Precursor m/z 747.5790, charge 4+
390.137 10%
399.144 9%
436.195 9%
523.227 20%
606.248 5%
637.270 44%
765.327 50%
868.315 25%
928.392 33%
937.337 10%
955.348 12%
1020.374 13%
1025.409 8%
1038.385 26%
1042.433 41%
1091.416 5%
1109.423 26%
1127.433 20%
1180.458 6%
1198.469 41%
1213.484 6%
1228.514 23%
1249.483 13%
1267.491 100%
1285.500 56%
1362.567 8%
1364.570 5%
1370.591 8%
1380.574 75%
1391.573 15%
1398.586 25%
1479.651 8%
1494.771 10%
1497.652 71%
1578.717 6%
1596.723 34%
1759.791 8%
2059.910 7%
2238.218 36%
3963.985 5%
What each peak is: 436.195 y3+ +TC(+57.02)R, 523.227 y4+ +S, 637.270 y5+ +N, 765.327 y6+ +Q, 928.392 y7+ +Y, 1042.433 y8+ +N, 1228.514 y9+ +W, 1391.573 y10+ +Y, 399.144 b7++, 868.315 b8+ +A, 955.348 b9+ +S, 1127.433 b11+ +TA, 1198.469 b12+ +A, 1285.500 b13+ +S, 1398.586 b14+ +I, 1497.652 b15+ +V, 1596.723 b16+ +V, 1759.791 b17+ +Y, 2059.910 b19+ +WN, 1025.409 y8-NH3+, 606.248 y9-NH3++, 390.137 b7-H2O++, 937.337 b9-H2O+, 1038.385 b10-H2O+, 1109.423 b11-H2O+, 1180.458 b12-H2O+, 1267.491 b13-H2O+, 1380.574 b14-H2O+, 1479.651 b15-H2O+, 1578.717 b16-H2O+, 1370.591 a14+
Peptide call: HHC(+57.02)GM(+15.99)GTASTAASIVVYWNYQNSTC(+57.02)R - firm
Mods: carbamidomethylation on C3, oxidation on M5 and carbamidomethylation on C25
Formula: C125H187N39O41S3
Monoisotopic mass: 2986.2909 Da
Precursor mass error: -1.3 ppm
Matched intensity: 89%
Backbone bonds with an ion: 16 of 25
From protein: Protease 1 (P15636)
Residues: 261-286
Species: Achromobacter lyticus
Order not fixed by the main ion series: H1-T7, T10-A11, T24-R26

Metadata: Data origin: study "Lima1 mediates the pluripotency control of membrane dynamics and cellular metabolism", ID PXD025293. Material from Mus musculus was analysed. Conditions of this sample: treatment: proximity-dependent biotinylation of Lima1 interactors; extract: anti-biotin antibody enrichment of biotinylated peptides. Proteins were cut into peptides with trypsin. The peptides were measured on timsTOF Pro. Fragment peaks have been charge-reduced to 1+ wherever their charge could be determined.